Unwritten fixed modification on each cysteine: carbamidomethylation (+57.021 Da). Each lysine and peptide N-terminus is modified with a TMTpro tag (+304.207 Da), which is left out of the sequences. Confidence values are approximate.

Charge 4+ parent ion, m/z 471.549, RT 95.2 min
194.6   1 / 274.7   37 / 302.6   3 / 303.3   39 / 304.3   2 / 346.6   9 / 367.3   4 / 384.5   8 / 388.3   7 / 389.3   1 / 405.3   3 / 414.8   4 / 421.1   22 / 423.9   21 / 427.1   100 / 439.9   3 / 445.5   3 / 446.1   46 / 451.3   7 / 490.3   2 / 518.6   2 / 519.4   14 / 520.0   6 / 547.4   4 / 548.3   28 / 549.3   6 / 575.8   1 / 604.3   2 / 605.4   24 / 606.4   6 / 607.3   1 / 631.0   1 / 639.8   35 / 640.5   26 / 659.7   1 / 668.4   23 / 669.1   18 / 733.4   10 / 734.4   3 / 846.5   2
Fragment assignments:
274.7,y2^2
303.3,y3^2
346.6,y4^3
367.3,b4^2
414.8,b5-18^2
423.9,b5^2
451.3,y1
519.4,a2 or y4^2
547.4,b2
548.3,y2
549.3,y2+i
604.3,b3
605.4,y3
606.4,y3+i
639.8,b6^2
640.5,y6^2
668.4,b7^2
669.1,y7^2
733.4,b4 or y8^2
846.5,b5
Top candidate: LEGELKGPK
Posterior probability: 99%
Mods: only the fixed ones
Calculated monoisotopic mass: 1882.1709 Da
Stretches of unproven order: L1-E2

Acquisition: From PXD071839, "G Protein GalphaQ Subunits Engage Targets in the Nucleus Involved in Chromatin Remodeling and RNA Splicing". Taxonomy: Homo sapiens. Proteolysis was carried out with trypsin. Spectra from Orbitrap Fusion, fragmentation method CID. MS2 resolution: low (0.5 m/z tolerance).